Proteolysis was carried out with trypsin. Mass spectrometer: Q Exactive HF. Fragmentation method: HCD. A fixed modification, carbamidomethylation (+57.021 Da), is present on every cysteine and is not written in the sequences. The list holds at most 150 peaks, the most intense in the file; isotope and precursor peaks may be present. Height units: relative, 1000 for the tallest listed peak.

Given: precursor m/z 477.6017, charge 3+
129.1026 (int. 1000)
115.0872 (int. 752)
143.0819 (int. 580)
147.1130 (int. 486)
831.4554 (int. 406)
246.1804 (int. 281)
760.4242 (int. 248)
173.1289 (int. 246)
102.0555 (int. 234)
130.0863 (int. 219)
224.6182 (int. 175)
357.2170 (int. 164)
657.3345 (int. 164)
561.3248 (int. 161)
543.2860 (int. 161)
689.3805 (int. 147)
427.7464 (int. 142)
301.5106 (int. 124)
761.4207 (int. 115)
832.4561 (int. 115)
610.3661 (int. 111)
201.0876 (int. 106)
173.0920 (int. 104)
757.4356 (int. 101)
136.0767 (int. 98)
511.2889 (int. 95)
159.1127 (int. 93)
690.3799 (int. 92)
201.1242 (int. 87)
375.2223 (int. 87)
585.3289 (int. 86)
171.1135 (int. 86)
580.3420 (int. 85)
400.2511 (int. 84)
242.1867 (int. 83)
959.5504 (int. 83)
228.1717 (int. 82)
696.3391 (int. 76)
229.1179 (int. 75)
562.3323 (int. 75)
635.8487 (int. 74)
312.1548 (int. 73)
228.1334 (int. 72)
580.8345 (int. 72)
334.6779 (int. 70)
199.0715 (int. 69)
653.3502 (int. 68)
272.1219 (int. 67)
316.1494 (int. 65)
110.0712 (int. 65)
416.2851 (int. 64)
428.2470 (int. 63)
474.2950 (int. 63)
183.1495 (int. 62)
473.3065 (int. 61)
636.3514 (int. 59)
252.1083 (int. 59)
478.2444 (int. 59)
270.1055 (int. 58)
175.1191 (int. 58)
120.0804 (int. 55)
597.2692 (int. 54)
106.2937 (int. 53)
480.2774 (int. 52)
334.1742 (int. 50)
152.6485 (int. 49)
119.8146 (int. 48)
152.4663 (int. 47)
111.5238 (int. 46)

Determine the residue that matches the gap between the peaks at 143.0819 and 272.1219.
A difference of 129.0400 is observed; it matches glutamate (E), residue mass 129.0426.

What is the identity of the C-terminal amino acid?
Lysine, K.

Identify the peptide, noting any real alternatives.
AAESLKAAGASVEVK
Confidence in the match: confident

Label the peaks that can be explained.
imm(E) 102.06 | a2 115.09 | y1-H2O 129.10 | y1-NH3 130.09 | b2 143.08 | y1 147.11 | int AE-CO 173.09 | int SL-CO 173.13 | int AE 201.09 | int SL 201.12 | y2-H2O 228.17 | int VE 229.12 | int LK 242.19 | y2 246.18 | b3 272.12 | int SVE 316.15 | y3-H2O 357.22 | y3 375.22 | y4 474.30 | y10++ 480.28 | y5 561.32 | y5 iso1 562.33 | y12++ 580.34 | y13-H2O++ 635.85 | y13-H2O++ iso1 636.35 | b7-H2O 653.35 | y7 689.38 | y7 iso1 690.38 | y8 760.42 | y8 iso1 761.42 | y9 831.46 | y9 iso1 832.46 | y10 959.55

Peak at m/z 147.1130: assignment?
Ion y1 is the peak at m/z 147.1130: the last residue (K), charge 1+.

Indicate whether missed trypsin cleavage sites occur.
1; cleavage was missed after K6.

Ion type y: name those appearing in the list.
y1, y2, y3, y4, y5, y7, y8, y9, y10 and y12.

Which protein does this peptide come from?
Large ribosomal subunit protein bL12 (rplL, A0ABY6I9Y2), residues 113 to 127.